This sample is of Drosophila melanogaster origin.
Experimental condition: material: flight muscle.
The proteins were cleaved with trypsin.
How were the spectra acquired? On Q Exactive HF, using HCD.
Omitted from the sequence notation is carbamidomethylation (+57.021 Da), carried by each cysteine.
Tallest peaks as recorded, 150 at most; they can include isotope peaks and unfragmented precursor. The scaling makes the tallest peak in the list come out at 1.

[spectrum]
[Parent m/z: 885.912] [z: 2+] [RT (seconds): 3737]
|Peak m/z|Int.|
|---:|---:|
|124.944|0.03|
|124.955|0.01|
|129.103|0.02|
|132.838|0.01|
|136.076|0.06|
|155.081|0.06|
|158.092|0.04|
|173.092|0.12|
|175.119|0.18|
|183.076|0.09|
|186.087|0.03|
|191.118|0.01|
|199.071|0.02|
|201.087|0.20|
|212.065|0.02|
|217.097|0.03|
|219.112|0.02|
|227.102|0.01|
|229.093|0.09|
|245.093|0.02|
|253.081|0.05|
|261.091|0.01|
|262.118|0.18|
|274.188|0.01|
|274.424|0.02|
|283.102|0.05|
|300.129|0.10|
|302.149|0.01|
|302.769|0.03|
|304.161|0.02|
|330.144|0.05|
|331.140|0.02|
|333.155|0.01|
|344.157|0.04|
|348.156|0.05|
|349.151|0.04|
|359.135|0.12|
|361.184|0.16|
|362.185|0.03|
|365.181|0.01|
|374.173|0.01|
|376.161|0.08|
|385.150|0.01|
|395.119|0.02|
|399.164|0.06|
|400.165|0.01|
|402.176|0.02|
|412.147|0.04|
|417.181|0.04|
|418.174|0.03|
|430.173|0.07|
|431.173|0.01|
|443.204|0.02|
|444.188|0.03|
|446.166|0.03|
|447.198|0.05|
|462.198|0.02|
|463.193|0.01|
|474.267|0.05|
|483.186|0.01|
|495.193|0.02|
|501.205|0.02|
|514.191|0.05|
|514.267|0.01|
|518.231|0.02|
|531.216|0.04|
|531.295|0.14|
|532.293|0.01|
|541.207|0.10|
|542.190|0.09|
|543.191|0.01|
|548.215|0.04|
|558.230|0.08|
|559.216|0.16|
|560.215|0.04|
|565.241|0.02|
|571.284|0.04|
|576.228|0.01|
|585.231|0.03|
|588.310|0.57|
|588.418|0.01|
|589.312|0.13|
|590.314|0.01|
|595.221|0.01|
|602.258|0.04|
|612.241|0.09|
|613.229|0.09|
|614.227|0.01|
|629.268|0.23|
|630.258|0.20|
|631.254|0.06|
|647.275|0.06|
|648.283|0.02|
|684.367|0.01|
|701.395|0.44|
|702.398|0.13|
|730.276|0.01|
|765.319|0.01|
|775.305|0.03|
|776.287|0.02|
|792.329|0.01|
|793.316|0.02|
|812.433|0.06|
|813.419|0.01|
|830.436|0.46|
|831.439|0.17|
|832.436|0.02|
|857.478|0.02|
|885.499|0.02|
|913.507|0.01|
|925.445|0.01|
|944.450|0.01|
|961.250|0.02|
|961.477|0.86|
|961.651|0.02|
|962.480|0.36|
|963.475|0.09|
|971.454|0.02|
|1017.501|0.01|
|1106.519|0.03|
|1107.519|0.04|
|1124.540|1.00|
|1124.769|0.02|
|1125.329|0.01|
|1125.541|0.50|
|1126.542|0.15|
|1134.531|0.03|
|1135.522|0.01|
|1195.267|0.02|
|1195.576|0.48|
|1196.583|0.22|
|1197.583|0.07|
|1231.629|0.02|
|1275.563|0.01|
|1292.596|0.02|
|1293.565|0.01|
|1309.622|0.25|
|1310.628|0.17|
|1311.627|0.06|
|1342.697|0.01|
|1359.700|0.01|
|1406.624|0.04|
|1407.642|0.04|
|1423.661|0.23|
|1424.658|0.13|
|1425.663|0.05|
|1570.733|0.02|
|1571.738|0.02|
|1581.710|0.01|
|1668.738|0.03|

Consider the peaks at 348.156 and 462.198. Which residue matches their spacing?
The gap amounts to 114.042; the matching residue is asparagine (N) at residue mass 114.043.

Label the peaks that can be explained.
{"175.119": "y1", "304.161": "y2", "361.184": "y3", "474.267": "y4", "588.310": "y6", "701.395": "y7", "830.436": "y8", "961.477": "y9", "1124.540": "y10", "1195.576": "y11", "1309.622": "y12", "1423.661": "y13", "1570.733": "y14", "201.087": "b2", "348.156": "b3", "462.198": "b4", "647.275": "b6", "158.092": "y1-NH3", "344.157": "y3-NH3", "514.267": "y5-NH3", "571.284": "y6-NH3", "684.367": "y7-NH3", "812.433": "y8-H2O", "944.450": "y9-NH3", "1107.519": "y10-NH3", "1292.596": "y12-NH3", "1406.624": "y13-NH3", "183.076": "b2-H2O", "330.144": "b3-H2O", "444.188": "b4-H2O", "558.230": "b5-H2O", "559.216": "b5-NH3", "629.268": "b6-H2O", "792.329": "b7-H2O", "793.316": "b7-NH3", "173.092": "a2", "186.087": "NA internal", "191.118": "AF-CO internal", "219.112": "AF internal", "229.093": "NN internal", "261.091": "ME internal", "262.118": "FN internal", "300.129": "NNA internal", "333.155": "AFN internal", "349.151": "NAY internal", "374.173": "MEL internal", "376.161": "FNN internal", "447.198": "AFNN internal", "463.193": "NNAY internal", "495.193": "AYME internal", "136.076": "immonium Y", "362.185": "y3 13C", "560.215": "b5-NH3 13C", "589.312": "y6 13C", "590.314": "y6 13C2", "648.283": "b6 13C", "702.398": "y7 13C", "831.439": "y8 13C", "832.436": "y8 13C2", "962.480": "y9 13C", "963.475": "y9 13C2", "1125.541": "y10 13C", "1126.542": "y10 13C2", "1196.583": "y11 13C", "1197.583": "y11 13C2", "1310.628": "y12 13C", "1311.627": "y12 13C2", "1424.658": "y13 13C", "1425.663": "y13 13C2", "1571.738": "y14 13C"}

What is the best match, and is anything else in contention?
EAFNNAYMELGGLGER
Estimated probability: 99%

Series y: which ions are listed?
y1, y2, y3, y4, y6, y7, y8, y9, y10, y11, y12, y13 and y14.

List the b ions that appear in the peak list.
b2, b3, b4 and b6.

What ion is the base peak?
Ion y10 is the peak at m/z 1124.540: the last 10 residues (YMELGGLGER), charge 1+.